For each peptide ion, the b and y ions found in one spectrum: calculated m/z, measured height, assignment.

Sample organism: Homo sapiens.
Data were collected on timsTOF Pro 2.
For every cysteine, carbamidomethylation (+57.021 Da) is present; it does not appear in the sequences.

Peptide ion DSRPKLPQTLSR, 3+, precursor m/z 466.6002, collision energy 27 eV
349.2032 364 b6++
351.2007 748 y6++
359.1674 271 b3
375.2350 497 y3
397.7296 261 b7++
407.7427 404 y7++
456.2201 354 b4
461.7589 463 b8++
476.2827 999 y4
520.3166 305 y9++
568.8248 305 b10++
584.3151 492 b5
598.3671 404 y10++
604.3413 404 y5
612.3408 423 b11++
641.8831 285 y11++
697.3992 812 b6
701.3940 409 y6
814.4781 202 y7

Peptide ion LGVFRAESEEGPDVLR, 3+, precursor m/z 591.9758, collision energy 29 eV
270.1812 695 b3
288.2030 219 y2
300.1792 682 y5++
328.6899 560 y6++
387.2189 999 b7++
387.2714 189 y3
430.7349 646 b8++
495.2562 859 b9++
502.2984 609 y4
559.7775 566 b10++
599.3511 384 y5
644.3879 347 b6
656.3726 536 y6
679.3389 603 y12++
743.8622 548 b14++
752.8732 676 y13++
773.4305 378 b7
785.4152 390 y7
802.4073 566 y14++
830.9181 554 y15++
860.4625 311 b8
989.5051 262 b9
1001.4898 256 y9
1118.5476 390 b10
1175.5691 323 b11
1201.5696 384 y11
1603.8075 55 y14

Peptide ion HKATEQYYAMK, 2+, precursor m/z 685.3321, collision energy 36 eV
266.1612 841 b2
349.1904 999 y3
675.3171 620 y5
1033.4659 662 y8
1092.5109 536 b9
1104.5031 925 y9
1223.5514 368 b10
1232.5980 641 y10

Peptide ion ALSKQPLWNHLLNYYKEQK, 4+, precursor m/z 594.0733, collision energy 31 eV
400.2554 784 b4
429.7214 999 y6++
486.7429 939 y7++
528.3140 784 b5
599.8270 904 y9++
625.3668 344 b6
695.3723 740 y5
701.4037 646 b12++
725.3779 758 y11++
738.4509 672 b7
818.4175 758 y12++
874.9596 612 y13++
923.4860 551 y14++
924.5302 413 b8
972.4785 439 y7
1085.5626 181 y8
1198.6466 990 y9